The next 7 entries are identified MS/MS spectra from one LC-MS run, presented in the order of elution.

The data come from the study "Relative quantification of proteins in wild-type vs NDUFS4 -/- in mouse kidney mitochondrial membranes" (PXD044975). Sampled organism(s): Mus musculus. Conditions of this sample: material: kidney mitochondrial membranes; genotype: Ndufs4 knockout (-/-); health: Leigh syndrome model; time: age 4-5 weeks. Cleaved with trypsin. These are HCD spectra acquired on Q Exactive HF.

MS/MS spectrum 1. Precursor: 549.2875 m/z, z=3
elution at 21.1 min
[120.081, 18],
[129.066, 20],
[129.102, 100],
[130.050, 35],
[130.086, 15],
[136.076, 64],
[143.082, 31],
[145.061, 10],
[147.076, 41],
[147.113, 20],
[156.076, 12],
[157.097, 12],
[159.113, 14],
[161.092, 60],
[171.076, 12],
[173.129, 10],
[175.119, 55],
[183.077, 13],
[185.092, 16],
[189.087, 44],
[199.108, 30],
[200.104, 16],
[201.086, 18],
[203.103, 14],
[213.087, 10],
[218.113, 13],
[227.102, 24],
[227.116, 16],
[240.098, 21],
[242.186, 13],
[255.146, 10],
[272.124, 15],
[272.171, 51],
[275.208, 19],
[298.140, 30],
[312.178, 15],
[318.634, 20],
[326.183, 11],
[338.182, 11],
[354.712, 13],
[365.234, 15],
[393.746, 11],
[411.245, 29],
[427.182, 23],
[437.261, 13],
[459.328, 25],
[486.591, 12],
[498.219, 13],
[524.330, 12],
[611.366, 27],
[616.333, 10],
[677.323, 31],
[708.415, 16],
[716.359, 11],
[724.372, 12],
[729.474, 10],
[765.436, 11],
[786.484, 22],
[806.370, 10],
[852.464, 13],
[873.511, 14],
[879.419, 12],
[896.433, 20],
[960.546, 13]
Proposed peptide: TSPEAEASSGGGGVALKK - probable
Chemical formula: C68H116N20O27
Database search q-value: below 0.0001
Observed mass: 1644.841 Da
Fragment ions:
  129.102 y1-H2O
  161.092 a2
  189.087 b2
  298.140 int. PEA
  459.328 y4
  427.182 int. PEAE
  786.484 y9
  147.113 y1
  275.208 y2
  365.234 y8(2+)
  272.124 int. AEA
  130.086 y1-NH3
  873.511 y10
  498.219 int. PEAEA
  437.261 y10(2+)
  960.546 y11
  171.076 b2-H2O
  486.591 y16(3+)
  393.746 y9(2+)
  616.333 y14(2+)

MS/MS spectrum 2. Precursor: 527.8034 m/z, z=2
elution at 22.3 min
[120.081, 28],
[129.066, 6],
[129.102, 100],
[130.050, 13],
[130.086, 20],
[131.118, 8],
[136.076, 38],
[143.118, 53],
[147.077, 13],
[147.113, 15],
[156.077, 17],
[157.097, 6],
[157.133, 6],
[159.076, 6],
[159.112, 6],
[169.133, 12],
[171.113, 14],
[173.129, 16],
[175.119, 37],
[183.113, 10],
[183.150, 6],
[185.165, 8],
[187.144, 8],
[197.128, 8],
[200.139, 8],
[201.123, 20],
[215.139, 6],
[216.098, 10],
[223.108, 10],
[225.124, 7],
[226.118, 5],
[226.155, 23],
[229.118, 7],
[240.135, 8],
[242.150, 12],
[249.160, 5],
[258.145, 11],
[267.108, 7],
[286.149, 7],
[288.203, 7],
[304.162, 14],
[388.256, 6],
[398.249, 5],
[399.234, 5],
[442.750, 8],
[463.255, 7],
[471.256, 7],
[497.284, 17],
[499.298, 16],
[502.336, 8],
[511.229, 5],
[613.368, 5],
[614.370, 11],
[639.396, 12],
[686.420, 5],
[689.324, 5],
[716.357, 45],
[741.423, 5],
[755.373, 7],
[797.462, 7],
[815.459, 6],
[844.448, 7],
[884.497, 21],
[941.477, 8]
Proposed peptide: GISSAHTLLR - secure
Chemical formula: C45H79N15O14
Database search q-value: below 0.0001
Observed mass: 1053.592 Da
Fragment ions:
  143.118 a2
  175.119 y1
  884.497 y8
  499.298 y9(2+)
  171.113 b2
  639.396 y5
  258.145 b3
  240.135 b3-H2O
  442.750 y8(2+)
  502.336 y4
  797.462 y7
  288.203 y2
  399.234 y7(2+)

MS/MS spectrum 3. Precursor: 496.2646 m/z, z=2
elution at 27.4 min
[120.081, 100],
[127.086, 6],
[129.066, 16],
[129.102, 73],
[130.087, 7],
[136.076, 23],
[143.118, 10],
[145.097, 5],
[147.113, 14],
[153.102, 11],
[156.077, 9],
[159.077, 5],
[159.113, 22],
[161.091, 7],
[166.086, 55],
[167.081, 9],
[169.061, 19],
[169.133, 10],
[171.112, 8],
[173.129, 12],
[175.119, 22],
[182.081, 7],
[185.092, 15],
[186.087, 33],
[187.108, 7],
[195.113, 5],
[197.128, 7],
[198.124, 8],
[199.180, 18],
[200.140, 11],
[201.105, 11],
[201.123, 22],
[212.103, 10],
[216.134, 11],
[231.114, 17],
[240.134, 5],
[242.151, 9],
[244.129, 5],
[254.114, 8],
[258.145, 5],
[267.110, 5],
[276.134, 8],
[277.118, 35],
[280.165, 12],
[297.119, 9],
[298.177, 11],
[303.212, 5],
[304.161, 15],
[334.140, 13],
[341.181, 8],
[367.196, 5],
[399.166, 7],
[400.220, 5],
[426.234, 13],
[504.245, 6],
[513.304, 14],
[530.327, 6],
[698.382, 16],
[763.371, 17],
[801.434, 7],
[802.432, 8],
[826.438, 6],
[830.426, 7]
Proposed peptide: KSPSIQGQF - secure
Chemical formula: C44H70N12O14
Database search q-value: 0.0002
Observed mass: 990.515 Da
Fragment ions:
  120.081 imm. F
  166.086 y1
  277.118 y2-NH3
  698.382 b7
  513.304 b5
  426.234 int. PSIQ
  334.140 y3-NH3
  280.165 int. PSI-H2O
  298.177 int. PSI
  216.134 b2
  276.134 y2-H2O
  198.124 b2-H2O
  341.181 b7-NH3(2+)
  826.438 b8
  400.220 b4

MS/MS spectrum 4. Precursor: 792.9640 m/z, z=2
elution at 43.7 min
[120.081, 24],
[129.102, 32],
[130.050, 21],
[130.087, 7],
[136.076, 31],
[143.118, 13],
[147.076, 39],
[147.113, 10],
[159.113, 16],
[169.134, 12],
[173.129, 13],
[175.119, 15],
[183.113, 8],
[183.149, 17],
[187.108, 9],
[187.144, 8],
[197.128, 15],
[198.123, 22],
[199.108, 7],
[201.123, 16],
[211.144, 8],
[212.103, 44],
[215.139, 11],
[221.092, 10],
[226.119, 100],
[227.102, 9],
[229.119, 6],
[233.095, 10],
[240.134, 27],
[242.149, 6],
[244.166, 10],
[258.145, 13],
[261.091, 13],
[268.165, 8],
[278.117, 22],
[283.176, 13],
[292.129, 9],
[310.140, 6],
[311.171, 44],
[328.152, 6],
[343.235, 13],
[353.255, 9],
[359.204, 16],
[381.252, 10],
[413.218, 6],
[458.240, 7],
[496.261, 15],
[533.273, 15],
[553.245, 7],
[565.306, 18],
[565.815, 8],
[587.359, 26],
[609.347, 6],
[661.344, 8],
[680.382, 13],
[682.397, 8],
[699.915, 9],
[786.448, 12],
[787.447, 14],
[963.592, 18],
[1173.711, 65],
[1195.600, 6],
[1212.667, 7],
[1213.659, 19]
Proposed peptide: SVPQPLGIIAIHPSR - secure
Chemical formula: C72H121N21O19
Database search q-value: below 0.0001
Observed mass: 1583.913 Da
Fragment ions:
  1173.711 y11
  587.359 y11(2+)
  159.113 a2
  359.204 y3
  496.261 y4
  175.119 y1
  680.382 y6
  187.108 b2
  699.915 y13(2+)
  609.347 y5

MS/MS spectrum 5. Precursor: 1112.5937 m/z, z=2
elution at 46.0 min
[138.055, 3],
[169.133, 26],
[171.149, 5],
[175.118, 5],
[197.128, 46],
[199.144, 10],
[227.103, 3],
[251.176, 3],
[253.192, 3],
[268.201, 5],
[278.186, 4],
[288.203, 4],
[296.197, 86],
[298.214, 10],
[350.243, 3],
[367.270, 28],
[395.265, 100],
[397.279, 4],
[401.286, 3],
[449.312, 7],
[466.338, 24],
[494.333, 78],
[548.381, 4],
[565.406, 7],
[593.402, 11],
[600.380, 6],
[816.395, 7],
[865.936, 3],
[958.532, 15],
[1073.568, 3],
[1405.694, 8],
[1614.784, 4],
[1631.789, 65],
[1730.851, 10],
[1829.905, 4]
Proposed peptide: VPVVVVPEGSTSDTQEQAILR - secure
Chemical formula: C96H162N26O34
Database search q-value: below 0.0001
Observed mass: 2223.173 Da
Fragment ions:
  395.265 b4
  296.197 b3
  494.333 b5
  1631.789 y15
  197.128 b2
  367.270 a4
  169.133 a2
  466.338 a5
  958.532 y8
  593.402 b6
  298.214 int. VVV
  199.144 int. VV
  1730.851 y16
  1405.694 y13
  816.395 y15(2+)
  565.406 a6
  600.380 y5
  171.149 int. VV-CO
  175.118 y1
  268.201 a3
  397.279 int. VVVV
  1829.905 y17
  288.203 y2
  278.186 b3-H2O
  227.103 int. PE
  865.936 y16(2+)
  1073.568 y9
  401.286 y3

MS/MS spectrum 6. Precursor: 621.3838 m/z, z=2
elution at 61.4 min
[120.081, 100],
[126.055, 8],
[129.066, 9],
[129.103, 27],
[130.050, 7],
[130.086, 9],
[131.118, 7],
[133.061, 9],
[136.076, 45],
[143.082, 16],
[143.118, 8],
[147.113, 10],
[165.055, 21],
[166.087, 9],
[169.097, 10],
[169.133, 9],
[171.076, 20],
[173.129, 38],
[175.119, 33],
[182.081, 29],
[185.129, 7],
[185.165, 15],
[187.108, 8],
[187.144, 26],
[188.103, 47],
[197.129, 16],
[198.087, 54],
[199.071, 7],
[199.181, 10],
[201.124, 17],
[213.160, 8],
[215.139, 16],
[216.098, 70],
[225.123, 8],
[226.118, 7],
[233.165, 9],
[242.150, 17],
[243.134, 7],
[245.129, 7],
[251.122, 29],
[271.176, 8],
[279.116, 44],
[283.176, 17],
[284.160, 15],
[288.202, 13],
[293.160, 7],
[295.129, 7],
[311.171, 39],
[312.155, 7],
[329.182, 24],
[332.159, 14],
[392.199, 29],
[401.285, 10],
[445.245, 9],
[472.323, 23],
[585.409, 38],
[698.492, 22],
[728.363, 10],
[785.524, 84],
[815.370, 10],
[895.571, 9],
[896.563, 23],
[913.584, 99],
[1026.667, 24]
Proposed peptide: NTIQSIIAIIR - secure
Chemical formula: C55H100N16O16
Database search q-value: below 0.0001
Observed mass: 1240.753 Da
Fragment ions:
  913.584 y8
  785.524 y7
  216.098 b2
  198.087 b2-H2O
  188.103 a2
  311.171 b3-H2O
  585.409 y5
  173.129 int. SI-CO
  175.119 y1
  187.144 int. TI-CO
  329.182 b3
  1026.667 y9
  896.563 y8-NH3
  472.323 y4
  698.492 y6
  201.124 int. SI
  242.150 int. IQ
  197.129 int. TI-H2O
  215.139 int. TI
  288.202 y2
  401.285 y3
  895.571 y8-H2O
  271.176 y2-NH3
  199.071 b2-NH3
  312.155 b3-NH3
  185.129 int. IA

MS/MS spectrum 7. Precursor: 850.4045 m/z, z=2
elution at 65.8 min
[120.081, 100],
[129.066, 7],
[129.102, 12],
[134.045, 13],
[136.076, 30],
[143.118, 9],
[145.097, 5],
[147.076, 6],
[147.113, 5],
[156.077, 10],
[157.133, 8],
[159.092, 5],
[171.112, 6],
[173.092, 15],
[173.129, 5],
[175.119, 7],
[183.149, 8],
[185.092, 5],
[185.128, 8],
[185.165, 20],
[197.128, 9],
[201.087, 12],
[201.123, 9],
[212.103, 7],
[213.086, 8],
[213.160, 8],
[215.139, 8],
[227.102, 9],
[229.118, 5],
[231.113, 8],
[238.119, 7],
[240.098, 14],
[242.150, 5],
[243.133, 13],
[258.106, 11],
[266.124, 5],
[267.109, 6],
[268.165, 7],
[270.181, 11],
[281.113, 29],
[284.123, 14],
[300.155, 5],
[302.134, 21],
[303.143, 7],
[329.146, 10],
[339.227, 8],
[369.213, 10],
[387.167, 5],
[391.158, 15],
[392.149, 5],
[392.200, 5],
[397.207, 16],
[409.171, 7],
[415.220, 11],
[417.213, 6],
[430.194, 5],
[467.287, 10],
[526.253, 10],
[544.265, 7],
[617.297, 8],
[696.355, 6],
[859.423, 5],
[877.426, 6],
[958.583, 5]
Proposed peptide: ETAIELGYLTAEQFD - secure
Chemical formula: C76H114N16O28
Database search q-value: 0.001
Observed mass: 1698.794 Da
Fragment ions:
  120.081 imm. F
  136.076 imm. Y
  281.113 y2
  302.134 b3
  397.207 b4-H2O
  391.158 y3-H2O
  173.092 int. TA
  284.123 b3-H2O
  240.098 int. EQ-H2O
  134.045 y1
  243.133 int. IE
  201.087 int. AE
  258.106 int. EQ
  415.220 b4
  329.146 int. AEQ
  526.253 b5-H2O
  143.118 int. LG-CO
  197.128 int. LT-H2O
  213.086 b2-H2O
  185.128 int. AI
  157.133 int. AI-CO
  215.139 int. LT
  544.265 b5
  409.171 y3
  171.112 int. LG
  877.426 b8
  696.355 b7-H2O
  430.194 int. TAEQ
  859.423 b8-H2O
  145.097 int. TA-CO
  392.149 y3-NH3
  300.155 int. ELG